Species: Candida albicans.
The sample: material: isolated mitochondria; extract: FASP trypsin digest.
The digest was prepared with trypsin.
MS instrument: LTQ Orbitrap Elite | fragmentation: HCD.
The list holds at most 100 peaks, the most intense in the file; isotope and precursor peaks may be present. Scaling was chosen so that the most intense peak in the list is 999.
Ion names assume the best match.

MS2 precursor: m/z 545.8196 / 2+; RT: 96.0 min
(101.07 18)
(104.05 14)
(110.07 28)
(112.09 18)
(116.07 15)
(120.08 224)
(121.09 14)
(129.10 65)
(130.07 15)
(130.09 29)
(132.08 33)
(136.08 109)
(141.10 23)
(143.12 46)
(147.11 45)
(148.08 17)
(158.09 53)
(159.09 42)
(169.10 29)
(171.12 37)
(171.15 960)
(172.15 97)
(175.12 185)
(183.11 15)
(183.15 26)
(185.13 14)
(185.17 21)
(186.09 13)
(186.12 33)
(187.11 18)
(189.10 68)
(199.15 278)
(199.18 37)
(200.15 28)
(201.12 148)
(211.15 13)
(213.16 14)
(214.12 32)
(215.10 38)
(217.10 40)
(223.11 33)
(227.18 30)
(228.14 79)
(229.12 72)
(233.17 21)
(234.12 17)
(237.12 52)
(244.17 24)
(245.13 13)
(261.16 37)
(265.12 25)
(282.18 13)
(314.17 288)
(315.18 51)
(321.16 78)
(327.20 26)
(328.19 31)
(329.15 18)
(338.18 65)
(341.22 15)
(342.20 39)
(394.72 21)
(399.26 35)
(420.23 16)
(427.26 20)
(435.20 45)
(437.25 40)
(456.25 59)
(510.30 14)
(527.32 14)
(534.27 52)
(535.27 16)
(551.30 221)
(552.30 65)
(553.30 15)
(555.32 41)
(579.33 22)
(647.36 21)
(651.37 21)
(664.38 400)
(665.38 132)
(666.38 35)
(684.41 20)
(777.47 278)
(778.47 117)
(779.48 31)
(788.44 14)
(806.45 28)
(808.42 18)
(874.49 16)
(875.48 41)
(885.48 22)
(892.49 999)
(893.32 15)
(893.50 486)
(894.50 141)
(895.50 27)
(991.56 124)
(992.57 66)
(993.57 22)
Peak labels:
892.49  y7
171.15  a2
893.50  y7 isotope
664.38  y5
314.17  b3
199.15  b2
777.47  y6
551.30  y4
175.12  y1
201.12  internal DI-28
894.50  y7 2nd isotope
665.38  y5 isotope
991.56  y8
778.47  y6 isotope
136.08  Y immonium
172.15  a2 isotope
228.14  internal LN
321.16  y2-17
229.12  internal DI
992.57  y8 isotope
552.30  y4 isotope
338.18  y2
456.25  internal DILN
158.09  y1-17
534.27  y4-17
315.18  b3 isotope
437.25  y3
342.20  internal DIL
215.10  internal VD
199.18  internal IL-28
666.38  y5 2nd isotope
399.26  a4
186.12  internal NV-28
214.12  internal NV
328.19  internal VDI
779.48  y6 2nd isotope
227.18  internal IL
200.15  b2 isotope
895.50  y7 3rd isotope
327.20  internal LNV
993.57  y8 2nd isotope
647.36  y5-17
427.26  b4
187.11  internal VD-28
112.09  R-17 immonium
874.49  y7-18
420.23  y3-17
535.27  y4-17 isotope
553.30  y4 2nd isotope
341.22  internal ILN
Sequence: VVDILNVYR (99%)
Modifications: none
Chemical formula: C50H83N13O14
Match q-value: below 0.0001
From protein: Protein transport protein SEC24 (SEC24, Q5AQ76)
Protein positions: 673-681
Protein's organism: Candida albicans
Stretches of unproven order: none